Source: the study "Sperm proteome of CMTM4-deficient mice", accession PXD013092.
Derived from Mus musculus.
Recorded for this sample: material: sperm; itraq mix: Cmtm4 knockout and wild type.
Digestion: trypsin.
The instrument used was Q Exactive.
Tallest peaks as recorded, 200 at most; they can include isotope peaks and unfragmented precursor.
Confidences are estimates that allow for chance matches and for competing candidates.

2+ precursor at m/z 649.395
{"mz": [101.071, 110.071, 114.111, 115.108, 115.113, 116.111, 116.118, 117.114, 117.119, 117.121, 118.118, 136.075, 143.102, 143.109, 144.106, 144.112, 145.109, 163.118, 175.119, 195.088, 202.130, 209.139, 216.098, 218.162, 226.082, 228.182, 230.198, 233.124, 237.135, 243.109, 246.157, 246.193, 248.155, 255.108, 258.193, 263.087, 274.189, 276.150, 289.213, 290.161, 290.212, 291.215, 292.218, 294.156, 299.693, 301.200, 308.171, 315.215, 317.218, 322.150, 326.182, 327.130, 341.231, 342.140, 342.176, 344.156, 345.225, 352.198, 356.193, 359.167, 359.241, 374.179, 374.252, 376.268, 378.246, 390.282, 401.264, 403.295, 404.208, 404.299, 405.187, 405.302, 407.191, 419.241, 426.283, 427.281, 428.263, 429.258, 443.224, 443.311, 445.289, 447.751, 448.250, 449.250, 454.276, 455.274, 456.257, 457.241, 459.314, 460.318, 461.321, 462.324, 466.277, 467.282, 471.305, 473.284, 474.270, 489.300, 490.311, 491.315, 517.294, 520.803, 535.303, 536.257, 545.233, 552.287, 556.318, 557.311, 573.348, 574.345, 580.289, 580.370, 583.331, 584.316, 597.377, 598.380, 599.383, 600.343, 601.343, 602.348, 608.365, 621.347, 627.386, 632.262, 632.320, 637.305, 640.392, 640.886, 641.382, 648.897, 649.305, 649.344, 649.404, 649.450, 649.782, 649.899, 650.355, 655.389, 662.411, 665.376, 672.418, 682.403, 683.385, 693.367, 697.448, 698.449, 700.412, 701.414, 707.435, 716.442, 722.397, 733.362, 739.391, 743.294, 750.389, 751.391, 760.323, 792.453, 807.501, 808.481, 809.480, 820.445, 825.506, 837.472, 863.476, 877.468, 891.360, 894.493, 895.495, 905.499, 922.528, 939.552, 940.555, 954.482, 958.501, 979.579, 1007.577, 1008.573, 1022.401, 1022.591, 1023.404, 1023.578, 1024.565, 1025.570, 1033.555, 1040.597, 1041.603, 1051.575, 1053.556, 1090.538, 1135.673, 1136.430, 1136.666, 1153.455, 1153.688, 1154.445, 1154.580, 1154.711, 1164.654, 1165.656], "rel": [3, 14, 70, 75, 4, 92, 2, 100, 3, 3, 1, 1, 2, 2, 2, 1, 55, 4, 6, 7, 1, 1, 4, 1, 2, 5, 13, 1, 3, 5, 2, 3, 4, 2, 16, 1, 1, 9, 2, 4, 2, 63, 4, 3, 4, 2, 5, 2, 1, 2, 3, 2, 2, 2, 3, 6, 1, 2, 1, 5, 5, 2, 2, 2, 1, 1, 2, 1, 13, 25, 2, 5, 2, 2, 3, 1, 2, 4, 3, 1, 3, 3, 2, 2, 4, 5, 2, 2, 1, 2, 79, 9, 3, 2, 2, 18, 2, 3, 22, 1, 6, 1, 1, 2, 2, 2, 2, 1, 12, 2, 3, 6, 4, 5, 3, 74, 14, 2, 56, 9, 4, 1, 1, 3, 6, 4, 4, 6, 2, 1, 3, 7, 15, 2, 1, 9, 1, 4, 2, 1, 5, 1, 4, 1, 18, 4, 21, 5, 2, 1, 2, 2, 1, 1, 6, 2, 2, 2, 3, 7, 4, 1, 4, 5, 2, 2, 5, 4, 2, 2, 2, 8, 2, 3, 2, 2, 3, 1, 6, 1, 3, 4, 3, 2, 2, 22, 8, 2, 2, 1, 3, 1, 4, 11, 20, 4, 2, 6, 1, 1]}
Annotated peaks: 101.071 (imm. Q) | 110.071 (imm. H) | 114.111 (reporter) | 115.108 (reporter) | 115.113 (reporter) | 116.111 (reporter) | 116.118 (reporter) | 117.114 (reporter) | 117.119 (reporter) | 117.121 (reporter) | 118.118 (reporter iso1) | 145.109 (whole tag) | 195.088 (int HG) | 209.139 (int VH-CO) | 216.098 (int TN) | 230.198 (a1) | 237.135 (int VH) | 243.109 (int NQ) | 258.193 (b1) | 274.189 (y1-NH3) | 291.215 (y1) | 292.218 (y1 iso1) | 294.156 (int VHG) | 299.693 (y4²⁺) | 308.171 (int HGL) | 341.231 (b2-H2O) | 342.176 (int NQV) | 344.156 (int TNQ) | 359.241 (b2) | 404.299 (y2) | 405.302 (y2 iso1) | 419.241 (b6²⁺) | 443.224 (int TNQV) | 443.311 (y3-H2O) | 445.289 (a3) | 447.751 (b7²⁺) | 448.250 (b7²⁺ iso1) | 455.274 (b3-H2O) | 456.257 (b3-NH3) | 461.321 (y3) | 462.324 (y3 iso1) | 473.284 (b3) | 520.803 (y8²⁺) | 573.348 (a4) | 580.370 (y4-H2O) | 583.331 (b4-H2O) | 584.316 (b4-NH3) | 598.380 (y4) | 599.383 (y4 iso1) | 601.343 (b4) | 602.348 (b4 iso1) | 640.392 (parent-H2O²⁺) | 640.886 (parent-NH3²⁺) | 641.382 (parent-NH3²⁺ iso1) | 672.418 (a5) | 682.403 (b5-H2O) | 683.385 (b5-NH3) | 697.448 (y5) | 698.449 (y5 iso1) | 700.412 (b5) | 701.414 (b5 iso1) | 808.481 (y6-NH3) | 809.480 (a6) | 820.445 (b6-NH3) | 825.506 (y6) | 837.472 (b6) | 877.468 (b7-NH3) | 894.493 (b7) | 895.495 (b7 iso1) | 922.528 (y7-NH3) | 939.552 (y7) | 940.555 (y7 iso1) | 979.579 (a8) | 1007.577 (b8) | 1008.573 (b8 iso1) | 1022.591 (y8-H2O) | 1023.578 (y8-NH3) | 1040.597 (y8) | 1041.603 (y8 iso1)
Sequences that fit:
1) (+144.10)-ITNQVHGLK(+144.10)	0.99
Monoisotopic mass: 1296.7758 Da
Matched intensity: 74%
Bond coverage: 8 of 8
From protein: 26S proteasome non-ATPase regulatory subunit 7 (Psmd7, P26516)
Residues: 191-199
Taxon: Mus musculus
Precursor neutral mass: 1296.775 Da
Order not fixed by the main ion series: none